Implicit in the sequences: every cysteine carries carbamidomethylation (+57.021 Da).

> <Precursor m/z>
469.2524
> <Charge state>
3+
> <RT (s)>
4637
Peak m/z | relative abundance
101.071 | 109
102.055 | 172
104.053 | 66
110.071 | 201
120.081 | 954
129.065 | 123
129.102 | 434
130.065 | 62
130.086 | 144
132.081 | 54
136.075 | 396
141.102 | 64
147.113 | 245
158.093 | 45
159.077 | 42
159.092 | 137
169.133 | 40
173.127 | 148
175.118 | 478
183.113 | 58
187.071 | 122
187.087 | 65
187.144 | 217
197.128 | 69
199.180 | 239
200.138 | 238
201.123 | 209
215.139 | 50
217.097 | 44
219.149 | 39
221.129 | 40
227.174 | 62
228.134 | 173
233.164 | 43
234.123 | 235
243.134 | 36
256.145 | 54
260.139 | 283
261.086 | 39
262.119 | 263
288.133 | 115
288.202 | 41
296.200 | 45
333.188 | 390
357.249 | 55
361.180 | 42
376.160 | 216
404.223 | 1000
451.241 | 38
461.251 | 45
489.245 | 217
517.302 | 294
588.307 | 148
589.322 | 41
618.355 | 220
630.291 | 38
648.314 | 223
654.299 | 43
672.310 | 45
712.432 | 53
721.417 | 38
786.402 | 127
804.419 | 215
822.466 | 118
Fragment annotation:
y1+ +R	175.118
y3+ +SA	333.188
y4+ +A	404.223
y5+ +L	517.302
y6+ +T	618.355
y8+ +GE	804.419
b2+ +NF	262.119
b3+ +N	376.160
b4+ +I	489.245
y1-NH3+	158.093
y8-H2O+	786.402
a2+	234.123
a4+	461.251
internal AS	159.077
internal GE	187.071
internal TL-CO	187.144
internal TL-H2O	197.128
internal II-CO	199.180
internal NI-CO	200.138
internal TL	215.139
internal II	227.174
internal NI	228.134
immonium E	102.055
immonium F	120.081
Proposed peptide: NFNIIGETLASAR, 99%
Modifications: none
Elemental formula: C61H100N18O20
Monoisotopic mass: 1404.7361 Da
Share of listed intensity explained: 59%
Bonds covered: 9 of 12
From protein: Aldehyde dehydrogenase domain-containing protein (100113596, A0A7M7QFQ1)
Protein's organism: Nasonia vitripennis
Observed mass: 1404.735 Da
Order not fixed by the main ion series: N1-F2, G6-E7, S11-A12

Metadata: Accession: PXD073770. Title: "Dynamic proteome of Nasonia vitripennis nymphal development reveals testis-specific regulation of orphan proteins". Origin (species): Nasonia vitripennis. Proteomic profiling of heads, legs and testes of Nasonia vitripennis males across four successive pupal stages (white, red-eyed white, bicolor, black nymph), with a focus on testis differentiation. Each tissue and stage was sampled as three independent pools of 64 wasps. The digest was prepared with trypsin. Data acquired on Q Exactive HF.